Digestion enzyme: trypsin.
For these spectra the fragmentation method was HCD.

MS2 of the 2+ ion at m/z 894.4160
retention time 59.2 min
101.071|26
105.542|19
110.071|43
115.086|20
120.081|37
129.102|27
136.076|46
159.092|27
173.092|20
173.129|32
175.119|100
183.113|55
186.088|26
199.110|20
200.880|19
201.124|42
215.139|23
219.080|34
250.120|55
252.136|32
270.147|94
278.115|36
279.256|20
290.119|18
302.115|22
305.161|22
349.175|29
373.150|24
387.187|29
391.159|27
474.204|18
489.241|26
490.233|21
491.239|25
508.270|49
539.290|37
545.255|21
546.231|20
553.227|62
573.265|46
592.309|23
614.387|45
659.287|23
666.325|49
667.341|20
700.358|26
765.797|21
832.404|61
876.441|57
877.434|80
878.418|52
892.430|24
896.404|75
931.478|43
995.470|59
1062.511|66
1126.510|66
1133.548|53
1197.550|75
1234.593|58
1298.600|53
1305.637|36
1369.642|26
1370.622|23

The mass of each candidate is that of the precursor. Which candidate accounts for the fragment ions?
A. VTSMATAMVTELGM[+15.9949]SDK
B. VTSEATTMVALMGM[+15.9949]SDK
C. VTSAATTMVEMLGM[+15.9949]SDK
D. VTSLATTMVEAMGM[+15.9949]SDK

Best fit: A
b and y ion matches: 12 for A, 3 for B, 4 for C and 3 for D.

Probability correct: 99%
Fragment annotation:
349.175  y3
553.227  y5
666.325  y6
896.404  y8
995.470  y9
1126.510  y10
1197.550  y11
1298.600  y12
1369.642  y13
201.124  b2
490.233  b5
892.430  b9
129.102  y1-H2O
832.404  y8-CH4SO
931.478  y9-CH4SO
489.241  y9-H2O^2+
1062.511  y10-CH4SO
1133.548  y11-CH4SO
1234.593  y12-CH4SO
1305.637  y13-CH4SO
183.113  b2-H2O
270.147  b3-H2O
573.265  b6-H2O
173.129  a2
290.119  int SMA